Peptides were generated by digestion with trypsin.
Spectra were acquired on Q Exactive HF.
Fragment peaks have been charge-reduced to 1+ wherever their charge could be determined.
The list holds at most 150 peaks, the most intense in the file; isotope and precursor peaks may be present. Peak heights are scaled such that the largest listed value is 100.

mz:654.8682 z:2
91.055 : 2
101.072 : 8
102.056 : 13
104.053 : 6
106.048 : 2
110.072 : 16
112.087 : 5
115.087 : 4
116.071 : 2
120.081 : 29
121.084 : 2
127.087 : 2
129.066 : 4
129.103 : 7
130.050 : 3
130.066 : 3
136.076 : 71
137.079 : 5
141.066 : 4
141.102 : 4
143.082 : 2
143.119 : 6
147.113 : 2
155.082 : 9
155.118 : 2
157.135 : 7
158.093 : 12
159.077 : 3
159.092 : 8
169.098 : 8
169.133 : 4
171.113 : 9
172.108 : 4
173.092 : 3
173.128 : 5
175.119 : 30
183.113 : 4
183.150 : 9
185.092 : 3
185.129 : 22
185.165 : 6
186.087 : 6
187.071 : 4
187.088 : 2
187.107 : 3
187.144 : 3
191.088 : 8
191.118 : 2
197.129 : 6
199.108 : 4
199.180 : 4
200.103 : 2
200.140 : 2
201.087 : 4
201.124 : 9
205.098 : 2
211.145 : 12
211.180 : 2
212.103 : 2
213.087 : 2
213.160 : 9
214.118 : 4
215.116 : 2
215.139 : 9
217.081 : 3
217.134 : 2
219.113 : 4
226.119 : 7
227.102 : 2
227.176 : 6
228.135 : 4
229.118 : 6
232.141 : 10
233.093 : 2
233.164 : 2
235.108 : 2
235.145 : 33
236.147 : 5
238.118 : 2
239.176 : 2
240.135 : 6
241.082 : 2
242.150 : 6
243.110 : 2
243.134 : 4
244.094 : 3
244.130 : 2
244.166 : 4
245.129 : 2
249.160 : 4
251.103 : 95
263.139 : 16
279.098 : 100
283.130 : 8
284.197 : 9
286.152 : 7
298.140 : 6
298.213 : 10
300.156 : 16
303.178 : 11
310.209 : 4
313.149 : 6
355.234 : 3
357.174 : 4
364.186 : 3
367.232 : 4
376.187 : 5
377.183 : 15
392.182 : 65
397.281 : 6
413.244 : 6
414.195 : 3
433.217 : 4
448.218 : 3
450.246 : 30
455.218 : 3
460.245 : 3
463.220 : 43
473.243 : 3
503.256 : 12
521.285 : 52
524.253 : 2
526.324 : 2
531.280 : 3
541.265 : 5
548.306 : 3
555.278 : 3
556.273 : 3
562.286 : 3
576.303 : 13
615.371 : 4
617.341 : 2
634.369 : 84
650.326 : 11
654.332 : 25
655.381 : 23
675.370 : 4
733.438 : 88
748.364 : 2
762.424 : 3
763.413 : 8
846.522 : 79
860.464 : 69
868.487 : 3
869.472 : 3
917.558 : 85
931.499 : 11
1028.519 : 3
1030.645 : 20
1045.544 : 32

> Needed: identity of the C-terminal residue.
Arginine [R].

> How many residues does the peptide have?
The peptide has 12 residues.

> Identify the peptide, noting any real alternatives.
DYLALVLAFAGR
Estimated probability: 0.99

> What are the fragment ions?
  101.072 int. AG-CO
  112.087 immonium R-NH3
  120.081 immonium F
  121.084 immonium F isotope
  129.066 int. AG
  136.076 immonium Y
  137.079 immonium Y isotope
  157.135 int. LA-CO
  158.093 y1-NH3
  175.119 y1
  185.129 int. LA
  185.165 int. LV-CO
  191.118 int. AF-CO
  213.160 int. LV
  215.116 y2-NH3
  219.113 int. AF
  232.141 y2
  251.103 a2
  279.098 b2
  284.197 int. ALV
  286.152 y3-NH3
  298.213 int. LAL
  303.178 y3
  364.186 a3
  392.182 b3
  397.281 int. LALV
  433.217 y4-NH3
  450.246 y4
  463.220 b4
  521.285 y5
  548.306 a5
  576.303 b5
  617.341 y6-NH3
  634.369 y6
  675.370 b6
  733.438 y7
  846.522 y8
  917.558 y9
  1030.645 y10

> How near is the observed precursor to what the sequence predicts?
Calc. m/z 654.8692, error -1.5 ppm.

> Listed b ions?
b2, b3, b4, b5 and b6.